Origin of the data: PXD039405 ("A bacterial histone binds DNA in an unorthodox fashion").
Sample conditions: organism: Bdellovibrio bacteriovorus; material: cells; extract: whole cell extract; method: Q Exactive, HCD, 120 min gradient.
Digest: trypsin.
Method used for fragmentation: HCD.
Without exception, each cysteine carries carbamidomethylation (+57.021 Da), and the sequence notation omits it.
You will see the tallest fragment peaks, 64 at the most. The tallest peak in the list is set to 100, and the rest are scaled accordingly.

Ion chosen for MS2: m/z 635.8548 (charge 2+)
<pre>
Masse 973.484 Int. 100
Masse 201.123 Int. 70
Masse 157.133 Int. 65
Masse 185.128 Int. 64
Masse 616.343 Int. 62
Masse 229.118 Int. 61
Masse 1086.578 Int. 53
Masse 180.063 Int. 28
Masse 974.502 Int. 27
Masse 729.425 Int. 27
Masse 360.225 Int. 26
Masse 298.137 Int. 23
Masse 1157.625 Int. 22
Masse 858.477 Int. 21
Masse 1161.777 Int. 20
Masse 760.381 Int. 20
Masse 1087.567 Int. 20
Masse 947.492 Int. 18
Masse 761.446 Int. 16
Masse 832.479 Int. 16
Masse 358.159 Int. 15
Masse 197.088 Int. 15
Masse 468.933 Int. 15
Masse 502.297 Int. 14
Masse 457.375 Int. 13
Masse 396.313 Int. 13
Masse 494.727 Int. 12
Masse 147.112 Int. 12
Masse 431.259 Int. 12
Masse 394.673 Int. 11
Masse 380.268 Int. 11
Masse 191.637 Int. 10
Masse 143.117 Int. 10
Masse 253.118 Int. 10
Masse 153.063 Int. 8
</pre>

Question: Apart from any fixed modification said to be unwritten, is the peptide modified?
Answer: Negative.

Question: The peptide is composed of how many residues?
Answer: The peptide has 13 residues.

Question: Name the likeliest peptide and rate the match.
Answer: LALDEINAAGGVK
Confidence: 0.99

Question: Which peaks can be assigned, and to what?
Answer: 147.11 = y1; 157.13 = a2; 185.13 = b2; 201.12 = int(LD-CO); 229.12 = int(LD); 358.16 = int(LDE); 360.23 = y4; 431.26 = y5; 502.30 = y6; 616.34 = y7; 729.43 = y8; 858.48 = y9; 973.48 = y10; 1086.58 = y11; 1157.63 = y12

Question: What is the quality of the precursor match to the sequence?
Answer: We calculate m/z 635.8537, so the error is +1.7 ppm.

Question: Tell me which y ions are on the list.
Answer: y1, y4, y5, y6, y7, y8, y9, y10, y11 and y12.